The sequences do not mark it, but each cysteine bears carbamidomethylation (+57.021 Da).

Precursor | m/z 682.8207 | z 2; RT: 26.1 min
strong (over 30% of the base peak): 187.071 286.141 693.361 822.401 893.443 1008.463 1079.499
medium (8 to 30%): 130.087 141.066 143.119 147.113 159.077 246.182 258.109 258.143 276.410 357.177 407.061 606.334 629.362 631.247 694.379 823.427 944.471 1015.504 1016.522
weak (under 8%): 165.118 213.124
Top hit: GEVADAESM(+15.99)NVVK
Match probability: 99%
Alternative assignments: none
Bond coverage: 9 of 12; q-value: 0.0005; From protein: Peptidyl-prolyl cis-trans isomerase (AO090120000215, Q2U6J1); Position in protein: 135-147; Organism: Aspergillus oryzae; Peptide ends: one end was not made by the enzyme
Peak assignments: 187.071 b2, 1008.463 y9, 286.141 b3, 1079.499 y10, 822.401 y7, 893.443 y8, 693.361 y6, 159.077 a2, 1015.504 y10-CH4SO, 944.471 y9-CH4SO, 147.113 y1, 606.334 y5, 629.362 y6-CH4SO, 258.109 int(ADA), 357.177 b4, 246.182 y2, 258.143 a3, 130.087 y1-NH3

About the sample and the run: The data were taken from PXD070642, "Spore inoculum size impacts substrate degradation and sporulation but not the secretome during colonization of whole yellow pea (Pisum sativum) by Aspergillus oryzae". Species listed for the study: Lathyrus oleraceus and Aspergillus oryzae RIB40. Recorded for this sample: material: aqueous extract of colonized pea; time: 7 days; medium: whole yellow pea (solid-state fermentation). The proteins underwent trypsin digestion. Mass spectrometer: Orbitrap Exploris 480.